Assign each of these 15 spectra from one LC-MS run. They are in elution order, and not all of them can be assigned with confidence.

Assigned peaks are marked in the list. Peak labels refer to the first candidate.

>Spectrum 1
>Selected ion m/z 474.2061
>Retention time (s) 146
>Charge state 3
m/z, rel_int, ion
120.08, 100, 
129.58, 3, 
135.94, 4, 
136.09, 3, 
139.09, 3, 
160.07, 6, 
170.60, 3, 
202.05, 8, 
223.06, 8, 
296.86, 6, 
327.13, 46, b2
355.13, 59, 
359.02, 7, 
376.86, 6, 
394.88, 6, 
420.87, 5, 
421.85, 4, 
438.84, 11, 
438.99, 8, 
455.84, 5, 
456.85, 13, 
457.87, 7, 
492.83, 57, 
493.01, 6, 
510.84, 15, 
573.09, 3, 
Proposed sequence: YYSDDWATNASK
Estimated probability: 0.60

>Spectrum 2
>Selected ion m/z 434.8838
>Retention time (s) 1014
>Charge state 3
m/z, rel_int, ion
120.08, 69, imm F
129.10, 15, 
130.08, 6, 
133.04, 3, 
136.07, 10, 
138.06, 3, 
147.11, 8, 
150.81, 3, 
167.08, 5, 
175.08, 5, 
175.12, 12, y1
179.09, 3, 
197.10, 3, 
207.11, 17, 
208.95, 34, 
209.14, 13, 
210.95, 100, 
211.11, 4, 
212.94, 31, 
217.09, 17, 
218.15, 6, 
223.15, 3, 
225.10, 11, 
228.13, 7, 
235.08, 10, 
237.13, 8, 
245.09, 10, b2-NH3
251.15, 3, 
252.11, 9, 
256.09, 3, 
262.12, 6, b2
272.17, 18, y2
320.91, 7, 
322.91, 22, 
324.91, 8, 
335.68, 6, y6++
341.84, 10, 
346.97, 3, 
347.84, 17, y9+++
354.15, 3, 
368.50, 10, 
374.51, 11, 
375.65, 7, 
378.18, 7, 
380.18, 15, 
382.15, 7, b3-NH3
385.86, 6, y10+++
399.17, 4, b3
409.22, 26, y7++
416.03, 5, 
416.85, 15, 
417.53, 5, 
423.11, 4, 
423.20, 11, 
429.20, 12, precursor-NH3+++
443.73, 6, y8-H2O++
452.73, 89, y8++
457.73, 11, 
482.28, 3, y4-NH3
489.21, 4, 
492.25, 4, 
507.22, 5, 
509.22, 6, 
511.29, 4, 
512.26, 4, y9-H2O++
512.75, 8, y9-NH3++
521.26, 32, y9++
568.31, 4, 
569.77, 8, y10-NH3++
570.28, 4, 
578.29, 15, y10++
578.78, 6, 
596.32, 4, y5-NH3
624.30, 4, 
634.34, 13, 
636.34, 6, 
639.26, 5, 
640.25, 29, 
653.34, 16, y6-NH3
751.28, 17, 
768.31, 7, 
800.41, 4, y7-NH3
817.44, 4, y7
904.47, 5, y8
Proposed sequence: FNHSFGNARPR
Estimated probability: 0.90
Mods: none
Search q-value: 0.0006

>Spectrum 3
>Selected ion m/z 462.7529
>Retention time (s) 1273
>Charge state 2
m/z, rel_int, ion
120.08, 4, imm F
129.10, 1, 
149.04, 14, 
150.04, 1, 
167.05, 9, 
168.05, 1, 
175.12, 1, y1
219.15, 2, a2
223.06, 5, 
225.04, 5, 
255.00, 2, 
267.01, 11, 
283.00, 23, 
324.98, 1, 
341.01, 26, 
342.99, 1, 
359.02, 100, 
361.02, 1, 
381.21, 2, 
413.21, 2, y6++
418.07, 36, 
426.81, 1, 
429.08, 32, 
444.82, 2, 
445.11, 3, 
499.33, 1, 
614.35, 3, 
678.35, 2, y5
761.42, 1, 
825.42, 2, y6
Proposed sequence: VFDM[Oxidation]LKR
Estimated probability: 0.90
Mods: oxidation on M4
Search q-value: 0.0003

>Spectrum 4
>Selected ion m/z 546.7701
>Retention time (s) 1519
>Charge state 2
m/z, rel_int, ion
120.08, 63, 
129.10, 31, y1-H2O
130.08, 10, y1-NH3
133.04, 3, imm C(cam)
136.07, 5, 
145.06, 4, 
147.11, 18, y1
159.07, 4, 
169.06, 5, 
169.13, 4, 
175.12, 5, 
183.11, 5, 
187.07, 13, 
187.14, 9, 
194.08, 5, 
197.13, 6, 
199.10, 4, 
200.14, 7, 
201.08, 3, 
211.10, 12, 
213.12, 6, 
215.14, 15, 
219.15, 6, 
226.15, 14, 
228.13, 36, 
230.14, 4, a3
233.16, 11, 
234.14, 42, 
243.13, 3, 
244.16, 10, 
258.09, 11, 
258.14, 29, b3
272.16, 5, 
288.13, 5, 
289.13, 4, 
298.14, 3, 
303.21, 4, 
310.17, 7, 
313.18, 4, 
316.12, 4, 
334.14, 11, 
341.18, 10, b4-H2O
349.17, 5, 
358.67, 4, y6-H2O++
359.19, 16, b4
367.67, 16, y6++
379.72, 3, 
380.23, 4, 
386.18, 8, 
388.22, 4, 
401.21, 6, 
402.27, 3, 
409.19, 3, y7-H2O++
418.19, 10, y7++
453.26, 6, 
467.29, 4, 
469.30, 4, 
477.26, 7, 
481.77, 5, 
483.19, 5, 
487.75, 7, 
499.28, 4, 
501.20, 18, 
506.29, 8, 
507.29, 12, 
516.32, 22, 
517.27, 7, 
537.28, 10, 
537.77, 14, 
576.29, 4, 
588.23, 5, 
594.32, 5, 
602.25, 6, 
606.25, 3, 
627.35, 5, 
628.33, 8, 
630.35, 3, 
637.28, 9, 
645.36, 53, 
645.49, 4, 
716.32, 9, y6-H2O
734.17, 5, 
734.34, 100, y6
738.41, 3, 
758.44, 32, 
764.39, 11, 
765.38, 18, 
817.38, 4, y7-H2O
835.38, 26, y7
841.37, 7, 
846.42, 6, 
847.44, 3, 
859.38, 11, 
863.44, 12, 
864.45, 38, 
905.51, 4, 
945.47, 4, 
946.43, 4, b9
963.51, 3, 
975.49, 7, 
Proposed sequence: GLSTVVC[Carbamidomethyl]DNK
Estimated probability: 0.35

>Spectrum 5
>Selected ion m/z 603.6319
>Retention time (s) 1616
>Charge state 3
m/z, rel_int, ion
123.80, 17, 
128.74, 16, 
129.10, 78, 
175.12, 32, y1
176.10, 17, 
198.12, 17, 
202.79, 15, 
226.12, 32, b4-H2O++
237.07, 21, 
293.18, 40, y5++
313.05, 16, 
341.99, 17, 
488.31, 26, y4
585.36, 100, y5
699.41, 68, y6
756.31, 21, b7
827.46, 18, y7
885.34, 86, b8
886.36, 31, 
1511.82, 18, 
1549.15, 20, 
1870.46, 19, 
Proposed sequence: KENPDGDEPQNPTLVR
Estimated probability: 0.90
Mods: none
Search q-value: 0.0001

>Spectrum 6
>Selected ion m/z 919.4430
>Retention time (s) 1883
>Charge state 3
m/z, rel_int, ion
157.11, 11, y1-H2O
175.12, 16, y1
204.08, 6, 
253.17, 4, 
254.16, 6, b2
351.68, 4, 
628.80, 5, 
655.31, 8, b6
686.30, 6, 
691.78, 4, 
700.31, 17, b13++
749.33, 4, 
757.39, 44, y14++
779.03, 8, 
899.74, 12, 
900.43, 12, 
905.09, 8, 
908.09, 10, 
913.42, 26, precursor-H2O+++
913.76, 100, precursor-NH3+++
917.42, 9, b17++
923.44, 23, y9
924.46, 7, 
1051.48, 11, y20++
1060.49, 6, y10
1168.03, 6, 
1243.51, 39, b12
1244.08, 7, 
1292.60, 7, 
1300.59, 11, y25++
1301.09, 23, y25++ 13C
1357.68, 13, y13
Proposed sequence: RPNASENQSSGDRPSLHPSSASAFTR
Estimated probability: 0.90
Mods: none
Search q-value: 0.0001

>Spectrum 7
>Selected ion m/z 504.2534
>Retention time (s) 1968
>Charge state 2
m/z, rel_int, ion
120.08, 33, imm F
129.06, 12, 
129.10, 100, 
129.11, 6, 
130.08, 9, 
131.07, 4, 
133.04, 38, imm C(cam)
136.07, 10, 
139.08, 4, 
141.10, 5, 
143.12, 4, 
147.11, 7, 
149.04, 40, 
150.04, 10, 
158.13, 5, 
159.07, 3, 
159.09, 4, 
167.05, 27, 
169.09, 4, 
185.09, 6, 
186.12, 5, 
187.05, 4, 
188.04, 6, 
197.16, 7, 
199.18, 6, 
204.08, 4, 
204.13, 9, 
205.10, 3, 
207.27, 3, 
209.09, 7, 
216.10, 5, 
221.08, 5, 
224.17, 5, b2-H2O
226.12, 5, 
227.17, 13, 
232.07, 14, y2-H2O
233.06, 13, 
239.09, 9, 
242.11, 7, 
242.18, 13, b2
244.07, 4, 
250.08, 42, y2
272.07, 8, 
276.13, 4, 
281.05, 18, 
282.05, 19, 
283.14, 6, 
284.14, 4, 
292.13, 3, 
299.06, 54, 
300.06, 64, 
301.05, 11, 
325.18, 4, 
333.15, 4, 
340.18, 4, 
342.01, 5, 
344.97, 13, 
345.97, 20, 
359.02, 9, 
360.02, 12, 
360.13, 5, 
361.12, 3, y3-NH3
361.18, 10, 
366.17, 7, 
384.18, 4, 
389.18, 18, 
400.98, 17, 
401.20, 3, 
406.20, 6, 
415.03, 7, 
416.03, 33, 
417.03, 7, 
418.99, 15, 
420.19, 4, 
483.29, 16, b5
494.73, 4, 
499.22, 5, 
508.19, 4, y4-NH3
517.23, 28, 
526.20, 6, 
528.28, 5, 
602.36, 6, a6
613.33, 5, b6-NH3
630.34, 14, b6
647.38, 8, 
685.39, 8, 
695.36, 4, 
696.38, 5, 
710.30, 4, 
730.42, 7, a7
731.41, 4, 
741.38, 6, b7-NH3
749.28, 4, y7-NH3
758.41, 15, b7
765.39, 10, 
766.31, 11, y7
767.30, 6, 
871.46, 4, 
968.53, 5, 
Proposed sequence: KLPSGFQC[Carbamidomethyl]A
Estimated probability: 0.90
Mods: carbamidomethylation on C8
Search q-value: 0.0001

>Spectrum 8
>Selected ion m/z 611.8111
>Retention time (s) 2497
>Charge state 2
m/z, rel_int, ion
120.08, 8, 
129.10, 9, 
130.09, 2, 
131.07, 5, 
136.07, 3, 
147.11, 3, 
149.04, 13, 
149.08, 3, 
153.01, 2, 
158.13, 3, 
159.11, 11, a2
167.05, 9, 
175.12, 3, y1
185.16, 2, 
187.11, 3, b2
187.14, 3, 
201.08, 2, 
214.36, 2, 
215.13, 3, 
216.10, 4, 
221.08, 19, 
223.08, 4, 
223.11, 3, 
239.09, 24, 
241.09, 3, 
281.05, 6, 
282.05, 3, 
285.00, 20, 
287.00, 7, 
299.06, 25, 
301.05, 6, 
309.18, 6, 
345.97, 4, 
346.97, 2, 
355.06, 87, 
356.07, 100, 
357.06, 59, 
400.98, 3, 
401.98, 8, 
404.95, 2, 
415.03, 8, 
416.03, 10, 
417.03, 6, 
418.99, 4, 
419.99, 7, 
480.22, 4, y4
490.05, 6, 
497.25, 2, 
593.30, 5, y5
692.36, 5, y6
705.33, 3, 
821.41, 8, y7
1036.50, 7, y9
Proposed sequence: SVSQEVISSMR
Estimated probability: 0.90
Mods: none
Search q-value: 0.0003

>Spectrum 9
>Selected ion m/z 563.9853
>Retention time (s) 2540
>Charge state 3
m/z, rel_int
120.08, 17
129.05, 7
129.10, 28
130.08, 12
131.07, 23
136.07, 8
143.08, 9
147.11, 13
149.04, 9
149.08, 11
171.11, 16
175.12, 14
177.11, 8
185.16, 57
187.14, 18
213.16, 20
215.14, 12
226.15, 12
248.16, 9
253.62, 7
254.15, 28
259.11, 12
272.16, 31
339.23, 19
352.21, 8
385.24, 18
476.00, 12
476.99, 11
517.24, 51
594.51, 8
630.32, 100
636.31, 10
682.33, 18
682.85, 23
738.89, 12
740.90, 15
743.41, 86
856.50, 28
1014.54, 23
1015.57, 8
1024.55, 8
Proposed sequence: no reliable match

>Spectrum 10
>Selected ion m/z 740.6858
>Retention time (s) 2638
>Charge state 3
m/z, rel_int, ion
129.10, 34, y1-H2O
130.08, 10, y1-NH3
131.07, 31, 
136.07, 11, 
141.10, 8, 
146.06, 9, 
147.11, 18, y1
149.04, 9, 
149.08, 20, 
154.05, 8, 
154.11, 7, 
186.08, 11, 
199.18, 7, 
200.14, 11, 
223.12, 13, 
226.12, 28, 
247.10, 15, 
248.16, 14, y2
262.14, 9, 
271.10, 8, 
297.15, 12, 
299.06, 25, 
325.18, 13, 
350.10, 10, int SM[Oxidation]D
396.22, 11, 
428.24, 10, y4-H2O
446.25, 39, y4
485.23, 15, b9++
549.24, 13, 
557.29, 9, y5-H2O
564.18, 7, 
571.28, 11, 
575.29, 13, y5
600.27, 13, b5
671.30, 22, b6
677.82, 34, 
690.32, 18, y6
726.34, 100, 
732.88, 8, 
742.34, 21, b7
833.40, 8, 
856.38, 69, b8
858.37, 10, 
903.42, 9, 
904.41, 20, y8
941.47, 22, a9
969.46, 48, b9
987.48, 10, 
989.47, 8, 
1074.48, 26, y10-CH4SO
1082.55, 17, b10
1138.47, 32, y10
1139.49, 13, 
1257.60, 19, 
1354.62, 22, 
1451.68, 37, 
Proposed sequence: RQEGEAANLISM[Oxidation]DVDEPTTK
Estimated probability: 0.99
Mods: oxidation on M12
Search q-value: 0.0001

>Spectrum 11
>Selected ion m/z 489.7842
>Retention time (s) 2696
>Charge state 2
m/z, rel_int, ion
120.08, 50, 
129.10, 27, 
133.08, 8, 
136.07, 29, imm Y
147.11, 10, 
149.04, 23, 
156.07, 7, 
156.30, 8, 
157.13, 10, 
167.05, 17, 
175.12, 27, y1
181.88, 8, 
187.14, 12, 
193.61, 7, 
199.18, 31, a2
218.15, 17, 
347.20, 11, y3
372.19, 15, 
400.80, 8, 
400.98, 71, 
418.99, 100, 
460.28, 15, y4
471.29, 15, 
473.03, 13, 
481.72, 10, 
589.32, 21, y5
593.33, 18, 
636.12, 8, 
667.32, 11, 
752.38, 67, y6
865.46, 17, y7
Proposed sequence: ILYELTAR
Estimated probability: 0.99
Mods: none
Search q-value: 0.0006

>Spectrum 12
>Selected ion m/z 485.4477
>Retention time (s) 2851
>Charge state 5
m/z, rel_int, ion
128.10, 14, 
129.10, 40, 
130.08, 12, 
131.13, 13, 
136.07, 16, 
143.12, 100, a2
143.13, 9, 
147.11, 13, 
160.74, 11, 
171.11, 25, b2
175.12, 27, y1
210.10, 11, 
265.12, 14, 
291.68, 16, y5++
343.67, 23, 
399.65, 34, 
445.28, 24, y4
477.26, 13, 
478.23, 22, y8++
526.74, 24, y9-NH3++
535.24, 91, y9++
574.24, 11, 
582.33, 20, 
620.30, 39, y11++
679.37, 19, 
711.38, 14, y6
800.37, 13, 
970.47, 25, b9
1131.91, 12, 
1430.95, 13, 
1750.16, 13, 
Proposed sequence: GLEQLKADDLTGINDEEHAAKR
Estimated probability: 0.90
Mods: none
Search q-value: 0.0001

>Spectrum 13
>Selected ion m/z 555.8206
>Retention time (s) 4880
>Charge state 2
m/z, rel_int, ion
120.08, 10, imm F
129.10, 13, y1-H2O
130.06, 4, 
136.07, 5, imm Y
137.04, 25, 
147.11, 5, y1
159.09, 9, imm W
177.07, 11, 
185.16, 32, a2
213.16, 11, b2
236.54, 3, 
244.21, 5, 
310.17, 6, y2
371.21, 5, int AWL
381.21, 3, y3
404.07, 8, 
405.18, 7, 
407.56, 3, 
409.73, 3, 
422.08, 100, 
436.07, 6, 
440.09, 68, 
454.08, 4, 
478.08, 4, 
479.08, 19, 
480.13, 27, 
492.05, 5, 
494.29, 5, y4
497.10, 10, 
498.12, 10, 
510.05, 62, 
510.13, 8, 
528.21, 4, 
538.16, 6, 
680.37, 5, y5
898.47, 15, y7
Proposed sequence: VIFAWLAYK
Estimated probability: 0.99
Mods: none
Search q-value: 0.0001

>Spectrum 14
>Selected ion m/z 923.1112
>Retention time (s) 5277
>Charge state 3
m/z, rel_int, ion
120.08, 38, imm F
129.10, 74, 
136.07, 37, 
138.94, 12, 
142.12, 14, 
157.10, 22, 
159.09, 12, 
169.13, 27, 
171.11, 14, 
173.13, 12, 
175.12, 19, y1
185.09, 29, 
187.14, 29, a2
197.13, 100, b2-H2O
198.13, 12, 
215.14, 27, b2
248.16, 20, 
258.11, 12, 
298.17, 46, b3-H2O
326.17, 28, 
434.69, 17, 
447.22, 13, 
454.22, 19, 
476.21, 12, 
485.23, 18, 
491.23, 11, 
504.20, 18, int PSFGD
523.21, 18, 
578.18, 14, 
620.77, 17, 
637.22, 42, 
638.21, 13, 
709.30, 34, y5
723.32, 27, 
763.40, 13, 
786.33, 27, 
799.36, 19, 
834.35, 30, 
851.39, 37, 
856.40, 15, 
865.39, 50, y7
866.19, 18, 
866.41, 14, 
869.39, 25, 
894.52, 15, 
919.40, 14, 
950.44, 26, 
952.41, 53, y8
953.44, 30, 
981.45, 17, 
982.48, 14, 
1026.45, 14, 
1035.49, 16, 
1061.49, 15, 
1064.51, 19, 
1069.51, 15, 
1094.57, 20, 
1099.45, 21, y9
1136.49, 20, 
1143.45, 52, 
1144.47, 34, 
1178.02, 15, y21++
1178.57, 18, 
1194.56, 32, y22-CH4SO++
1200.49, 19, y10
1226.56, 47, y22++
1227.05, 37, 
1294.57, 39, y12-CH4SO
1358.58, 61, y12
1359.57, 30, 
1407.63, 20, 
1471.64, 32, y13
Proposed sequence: LTTPSFGDLNHLISATM[Oxidation]SGVTC[Carbamidomethyl]C[Carbamidomethyl]LR
Estimated probability: 0.90
Mods: oxidation on M17, carbamidomethylation on C22 and carbamidomethylation on C23
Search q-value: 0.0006

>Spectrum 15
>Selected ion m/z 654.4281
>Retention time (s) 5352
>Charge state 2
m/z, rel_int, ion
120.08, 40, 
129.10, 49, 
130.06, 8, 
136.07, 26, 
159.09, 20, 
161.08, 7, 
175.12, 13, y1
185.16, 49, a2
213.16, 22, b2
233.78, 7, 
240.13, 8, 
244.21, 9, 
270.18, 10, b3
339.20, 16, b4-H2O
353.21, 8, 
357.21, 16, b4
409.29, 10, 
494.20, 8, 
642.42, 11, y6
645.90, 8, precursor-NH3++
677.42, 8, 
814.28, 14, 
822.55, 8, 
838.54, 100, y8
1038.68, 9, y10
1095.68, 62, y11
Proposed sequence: VIGSLPVIGLLAR
Estimated probability: 0.90
Mods: none
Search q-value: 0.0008

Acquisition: Origin (species): Arabidopsis thaliana. The digestion used trypsin. Precursors were fragmented using HCD; instrument: Orbitrap Exploris 480.